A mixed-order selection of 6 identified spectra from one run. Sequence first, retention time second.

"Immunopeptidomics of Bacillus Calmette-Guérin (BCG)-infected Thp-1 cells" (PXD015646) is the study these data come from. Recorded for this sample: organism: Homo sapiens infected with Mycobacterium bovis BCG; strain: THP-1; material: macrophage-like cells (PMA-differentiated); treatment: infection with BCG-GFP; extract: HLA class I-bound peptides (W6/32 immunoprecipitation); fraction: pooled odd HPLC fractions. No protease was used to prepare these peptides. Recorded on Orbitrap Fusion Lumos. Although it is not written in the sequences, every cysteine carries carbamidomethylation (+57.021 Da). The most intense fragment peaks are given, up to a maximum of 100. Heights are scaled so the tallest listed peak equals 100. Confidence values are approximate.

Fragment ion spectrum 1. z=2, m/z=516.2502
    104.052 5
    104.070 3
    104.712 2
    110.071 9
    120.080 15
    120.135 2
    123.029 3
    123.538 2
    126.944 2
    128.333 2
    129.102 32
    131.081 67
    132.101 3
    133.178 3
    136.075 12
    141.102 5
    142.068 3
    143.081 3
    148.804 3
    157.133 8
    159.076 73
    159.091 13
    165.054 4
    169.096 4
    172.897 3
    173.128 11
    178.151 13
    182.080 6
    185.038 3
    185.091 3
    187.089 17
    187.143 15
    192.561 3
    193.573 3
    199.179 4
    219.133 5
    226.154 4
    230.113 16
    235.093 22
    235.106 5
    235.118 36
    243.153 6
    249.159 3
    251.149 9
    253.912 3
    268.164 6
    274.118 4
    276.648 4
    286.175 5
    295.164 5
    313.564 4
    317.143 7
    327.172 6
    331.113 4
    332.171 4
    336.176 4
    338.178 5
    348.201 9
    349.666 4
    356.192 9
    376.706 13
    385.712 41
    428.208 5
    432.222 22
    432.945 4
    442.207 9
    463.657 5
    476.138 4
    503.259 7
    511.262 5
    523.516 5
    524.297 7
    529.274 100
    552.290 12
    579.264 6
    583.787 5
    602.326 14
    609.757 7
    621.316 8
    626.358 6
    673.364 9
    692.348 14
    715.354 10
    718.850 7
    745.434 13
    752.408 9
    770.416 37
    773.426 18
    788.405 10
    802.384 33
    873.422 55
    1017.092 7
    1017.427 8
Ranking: {"SAASWPHLY": "99%"}
Peak assignments:
m/z 110.071: imm(H)
m/z 131.081: a_2
m/z 136.075: imm(Y)
m/z 143.081: AA internal
m/z 159.076: b_2
m/z 159.091: imm(W)
m/z 182.080: y_1
m/z 230.113: b_3
m/z 235.118: PH internal
m/z 251.149: HL internal
m/z 274.118: SW internal
m/z 295.164: y_2
m/z 317.143: b_4
m/z 348.201: PHL internal
m/z 428.208: y_7-H2O 2+
m/z 432.222: y_3
m/z 442.207: ASWP internal
m/z 511.262: y_4-H2O
m/z 529.274: y_4
m/z 715.354: y_5
m/z 802.384: y_6
m/z 873.422: y_7
RT (min): 62.0

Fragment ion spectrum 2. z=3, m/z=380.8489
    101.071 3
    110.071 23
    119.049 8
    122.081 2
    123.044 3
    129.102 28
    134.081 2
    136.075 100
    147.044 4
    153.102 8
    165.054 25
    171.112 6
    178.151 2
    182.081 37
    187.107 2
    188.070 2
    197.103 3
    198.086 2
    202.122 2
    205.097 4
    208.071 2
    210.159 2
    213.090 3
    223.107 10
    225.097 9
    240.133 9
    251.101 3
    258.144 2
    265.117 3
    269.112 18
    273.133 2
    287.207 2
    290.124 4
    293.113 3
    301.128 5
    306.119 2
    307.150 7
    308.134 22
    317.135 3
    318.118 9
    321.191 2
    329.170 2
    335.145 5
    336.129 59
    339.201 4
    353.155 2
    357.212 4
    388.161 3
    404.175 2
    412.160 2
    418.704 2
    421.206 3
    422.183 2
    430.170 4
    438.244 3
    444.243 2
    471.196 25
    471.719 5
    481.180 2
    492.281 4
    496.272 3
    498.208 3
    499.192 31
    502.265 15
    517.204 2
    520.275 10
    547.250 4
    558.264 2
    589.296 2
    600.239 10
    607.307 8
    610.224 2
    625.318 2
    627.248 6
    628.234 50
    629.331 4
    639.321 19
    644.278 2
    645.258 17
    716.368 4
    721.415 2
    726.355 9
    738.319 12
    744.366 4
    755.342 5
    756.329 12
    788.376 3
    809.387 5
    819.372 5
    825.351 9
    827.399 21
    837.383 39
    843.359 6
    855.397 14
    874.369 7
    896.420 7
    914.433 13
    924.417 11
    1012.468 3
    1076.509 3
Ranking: {"QSHYEKVSY": "99%"}
Peak assignments:
m/z 101.071: a_1
m/z 110.071: imm(H)
m/z 136.075: imm(Y)
m/z 182.081: y_1
m/z 187.107: VS internal
m/z 197.103: SH-CO internal
m/z 198.086: b_2-H2O
m/z 225.097: SH internal
m/z 240.133: EK-H2O internal
m/z 251.101: y_2-H2O
m/z 258.144: EK internal
m/z 265.117: YE-CO internal
m/z 269.112: y_2
m/z 273.133: HY-CO internal
m/z 293.113: YE internal
m/z 301.128: HY internal
m/z 335.145: b_3-H2O
m/z 336.129: b_3-NH3
m/z 339.201: EKV-H2O internal
m/z 353.155: b_3
m/z 357.212: EKV internal
m/z 388.161: SHY internal
m/z 412.160: HYE-H2O internal
m/z 421.206: YEK internal
m/z 430.170: HYE internal
m/z 444.243: EKVS internal
m/z 471.719: b_8-NH3 2+
m/z 496.272: y_4
m/z 498.208: b_4-H2O
m/z 499.192: b_4-NH3
m/z 517.204: SHYE internal
m/z 520.275: YEKV internal
m/z 558.264: HYEK internal
m/z 607.307: y_5-H2O
m/z 625.318: y_5
m/z 627.248: b_5-H2O
m/z 628.234: b_5-NH3
m/z 645.258: b_5
m/z 755.342: b_6-H2O
m/z 756.329: b_6-NH3
m/z 788.376: y_6
m/z 855.397: b_7-NH3
m/z 1012.468: y_8
RT (min): 29.6

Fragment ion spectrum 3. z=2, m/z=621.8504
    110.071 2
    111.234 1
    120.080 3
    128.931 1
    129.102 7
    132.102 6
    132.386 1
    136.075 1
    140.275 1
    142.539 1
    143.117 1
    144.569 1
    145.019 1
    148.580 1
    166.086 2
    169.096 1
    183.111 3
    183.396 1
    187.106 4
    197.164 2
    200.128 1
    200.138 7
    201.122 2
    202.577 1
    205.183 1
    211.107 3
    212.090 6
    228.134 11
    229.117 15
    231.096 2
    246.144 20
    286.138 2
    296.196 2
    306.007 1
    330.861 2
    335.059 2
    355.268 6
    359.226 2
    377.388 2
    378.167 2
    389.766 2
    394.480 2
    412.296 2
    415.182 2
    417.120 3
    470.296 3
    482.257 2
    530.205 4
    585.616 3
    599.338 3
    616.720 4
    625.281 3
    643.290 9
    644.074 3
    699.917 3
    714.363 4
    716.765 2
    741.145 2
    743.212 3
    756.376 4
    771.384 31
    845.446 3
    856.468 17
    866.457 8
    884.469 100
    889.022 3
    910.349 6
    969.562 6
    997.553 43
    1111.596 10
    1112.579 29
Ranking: {"KIIDEDGLLNL": "99%"}
Peak assignments:
m/z 132.102: y_1
m/z 228.134: y_2-H2O
m/z 229.117: y_2-NH3
m/z 246.144: y_2
m/z 286.138: DGL internal
m/z 355.268: b_3
m/z 359.226: y_3
m/z 415.182: EDGL internal
m/z 417.120: DEDG internal
m/z 470.296: b_4
m/z 599.338: b_5
m/z 714.363: b_6
m/z 756.376: y_7-NH3
m/z 771.384: b_7
m/z 866.457: b_8-H2O
m/z 884.469: b_8
m/z 969.562: a_9
m/z 997.553: b_9
m/z 1111.596: b_10
RT (min): 78.2

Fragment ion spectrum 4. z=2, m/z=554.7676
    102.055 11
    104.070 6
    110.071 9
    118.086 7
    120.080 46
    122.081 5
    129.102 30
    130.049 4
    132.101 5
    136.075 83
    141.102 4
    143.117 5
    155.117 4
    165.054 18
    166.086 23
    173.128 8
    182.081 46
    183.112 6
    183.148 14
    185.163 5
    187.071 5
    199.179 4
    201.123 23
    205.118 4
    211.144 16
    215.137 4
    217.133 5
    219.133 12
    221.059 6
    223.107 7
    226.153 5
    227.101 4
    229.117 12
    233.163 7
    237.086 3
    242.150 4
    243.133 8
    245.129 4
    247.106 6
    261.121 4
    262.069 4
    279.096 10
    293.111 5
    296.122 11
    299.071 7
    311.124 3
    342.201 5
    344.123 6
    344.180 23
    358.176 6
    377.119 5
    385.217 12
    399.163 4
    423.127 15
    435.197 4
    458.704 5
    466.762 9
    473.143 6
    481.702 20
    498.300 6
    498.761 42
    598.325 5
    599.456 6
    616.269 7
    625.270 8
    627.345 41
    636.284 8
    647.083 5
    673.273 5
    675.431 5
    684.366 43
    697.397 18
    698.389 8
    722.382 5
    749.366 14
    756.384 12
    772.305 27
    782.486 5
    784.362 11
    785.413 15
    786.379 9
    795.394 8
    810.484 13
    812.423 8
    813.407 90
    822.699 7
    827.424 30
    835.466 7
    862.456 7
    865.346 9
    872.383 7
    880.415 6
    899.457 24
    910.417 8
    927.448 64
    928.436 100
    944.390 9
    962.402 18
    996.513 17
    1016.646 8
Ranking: {"DIRIEGENY": "99%"}
Peak assignments:
m/z 102.055: imm(E)
m/z 136.075: imm(Y)
m/z 182.081: y_1
m/z 201.123: a_2
m/z 229.117: b_2
m/z 279.096: y_2-NH3
m/z 296.122: y_2
m/z 385.217: b_3
m/z 498.300: b_4
m/z 627.345: b_5
m/z 684.366: b_6
m/z 785.413: a_7
m/z 795.394: b_7-H2O
m/z 813.407: b_7
m/z 880.415: y_7
m/z 899.457: a_8
m/z 910.417: b_8-NH3
m/z 927.448: b_8
RT (min): 55.6

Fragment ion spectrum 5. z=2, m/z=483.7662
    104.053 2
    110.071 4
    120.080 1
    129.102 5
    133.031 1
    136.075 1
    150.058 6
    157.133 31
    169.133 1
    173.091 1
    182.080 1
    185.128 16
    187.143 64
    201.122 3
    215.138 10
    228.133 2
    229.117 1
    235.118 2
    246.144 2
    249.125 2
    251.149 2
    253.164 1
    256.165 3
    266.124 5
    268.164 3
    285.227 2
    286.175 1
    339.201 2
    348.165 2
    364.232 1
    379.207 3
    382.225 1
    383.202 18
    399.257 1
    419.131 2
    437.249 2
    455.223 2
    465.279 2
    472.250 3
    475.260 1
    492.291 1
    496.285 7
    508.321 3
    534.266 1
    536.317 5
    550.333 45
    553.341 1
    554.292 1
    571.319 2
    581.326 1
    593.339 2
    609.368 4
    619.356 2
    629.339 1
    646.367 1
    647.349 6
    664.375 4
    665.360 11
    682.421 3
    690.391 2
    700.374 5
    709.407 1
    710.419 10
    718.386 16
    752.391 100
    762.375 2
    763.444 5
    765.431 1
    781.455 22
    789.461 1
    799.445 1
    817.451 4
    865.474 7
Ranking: {"TLSDLRVY": "99%"}
Peak assignments:
m/z 136.075: imm(Y)
m/z 182.080: y_1
m/z 187.143: a_2
m/z 201.122: LS internal
m/z 215.138: b_2
m/z 229.117: DL internal
m/z 437.249: y_3
m/z 472.250: SDLR internal
m/z 550.333: y_4
m/z 647.349: y_5-H2O
m/z 665.360: y_5
m/z 752.391: y_6
m/z 865.474: y_7
Apparently also in the isolation window: ALATLIHQV [z=2] - b_2 185.128, y_2 246.144, b_3 256.165, y_3 383.202, y_4 496.285, y_5 609.368, y_6 710.419, y_7 781.455
RT (min): 58.2

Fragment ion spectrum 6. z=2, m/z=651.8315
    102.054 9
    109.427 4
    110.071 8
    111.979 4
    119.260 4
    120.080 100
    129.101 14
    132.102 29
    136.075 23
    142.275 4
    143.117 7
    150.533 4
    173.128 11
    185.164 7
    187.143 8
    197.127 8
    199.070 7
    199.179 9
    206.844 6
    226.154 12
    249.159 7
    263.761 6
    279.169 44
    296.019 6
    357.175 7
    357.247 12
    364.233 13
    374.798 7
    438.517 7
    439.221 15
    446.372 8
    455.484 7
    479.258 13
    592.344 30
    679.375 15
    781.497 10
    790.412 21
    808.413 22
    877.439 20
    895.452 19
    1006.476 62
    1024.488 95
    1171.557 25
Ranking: {"LLHDISESEFL": "99%"}
Peak assignments:
m/z 102.054: imm(E)
m/z 110.071: imm(H)
m/z 120.080: imm(F)
m/z 132.102: y_1
m/z 199.179: a_2
m/z 279.169: y_2
m/z 364.233: b_3
m/z 439.221: b_8-H2O 2+
m/z 479.258: b_4
m/z 592.344: b_5
m/z 679.375: b_6
m/z 790.412: b_7-H2O
m/z 808.413: b_7
m/z 877.439: b_8-H2O
m/z 895.452: b_8
m/z 1006.476: b_9-H2O
m/z 1024.488: b_9
m/z 1171.557: b_10
RT (min): 73.2